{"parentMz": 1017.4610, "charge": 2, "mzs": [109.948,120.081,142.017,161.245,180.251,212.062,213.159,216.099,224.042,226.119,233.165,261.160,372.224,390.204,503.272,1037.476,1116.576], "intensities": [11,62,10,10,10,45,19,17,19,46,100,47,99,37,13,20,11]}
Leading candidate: FIELDDTYATGSSMMPQK
ID confidence: 0.90
Precursor error: -2.3 ppm; Cleavages seen: 4 of 17; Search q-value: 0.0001; Species: Bacillus subtilis; Order not shown by the fragments: F1-I2, L4-Y8, A9-M15, P16-K18
Peak assignments: a2 233.165, y3 372.224, F immonium 120.081, b2 261.160, internal PQ 226.119, b3 390.204, y10 1037.476

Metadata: The sample was prepared from Bacillus subtilis subsp. subtilis str. 168. Conditions of this sample: strain: 168. The protein sample was treated with trypsin for digestion. Instrument = Q Exactive.